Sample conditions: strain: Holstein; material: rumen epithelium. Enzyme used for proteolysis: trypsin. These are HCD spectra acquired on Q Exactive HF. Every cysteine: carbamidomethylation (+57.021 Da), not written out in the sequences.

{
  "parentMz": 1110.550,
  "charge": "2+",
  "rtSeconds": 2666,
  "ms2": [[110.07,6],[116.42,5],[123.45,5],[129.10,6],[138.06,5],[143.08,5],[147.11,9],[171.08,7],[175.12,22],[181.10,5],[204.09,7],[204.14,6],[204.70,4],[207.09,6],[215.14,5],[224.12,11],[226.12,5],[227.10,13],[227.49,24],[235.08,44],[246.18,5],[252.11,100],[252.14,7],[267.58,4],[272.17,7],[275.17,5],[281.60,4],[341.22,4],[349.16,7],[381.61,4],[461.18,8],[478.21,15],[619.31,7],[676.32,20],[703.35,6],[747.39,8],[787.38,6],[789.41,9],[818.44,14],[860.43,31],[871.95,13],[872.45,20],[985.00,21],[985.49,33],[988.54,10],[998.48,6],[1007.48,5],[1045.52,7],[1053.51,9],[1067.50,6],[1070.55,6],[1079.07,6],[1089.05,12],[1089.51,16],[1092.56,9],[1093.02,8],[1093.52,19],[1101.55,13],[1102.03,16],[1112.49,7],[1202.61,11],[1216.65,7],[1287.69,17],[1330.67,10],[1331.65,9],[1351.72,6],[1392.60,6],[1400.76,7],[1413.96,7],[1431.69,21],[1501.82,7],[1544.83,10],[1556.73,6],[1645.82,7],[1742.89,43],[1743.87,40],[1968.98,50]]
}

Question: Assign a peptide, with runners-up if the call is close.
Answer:
1. NHPEPTLTQLNDALGGNLCR (prob. 99%)

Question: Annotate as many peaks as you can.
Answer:
  110.07 H immonium
  175.12 y1+
  215.14 int TL
  224.12 a2+
  227.10 int PE
  235.08 b2-NH3+
  252.11 b2+
  349.16 b3+
  461.18 b4-NH3+
  478.21 b4+
  619.31 y5+
  676.32 y6+
  789.41 y7+
  860.43 y8+
  871.95 y16++
  872.45 y16++ M+1
  985.00 y18++
  1053.51 y19++
  1089.51 y10+
  1101.55 precursor-H2O++
  1102.03 precursor-NH3++
  1202.61 y11+
  1330.67 y12+
  1431.69 b13+
  1645.82 y15+
  1742.89 y16+
  1968.98 y18+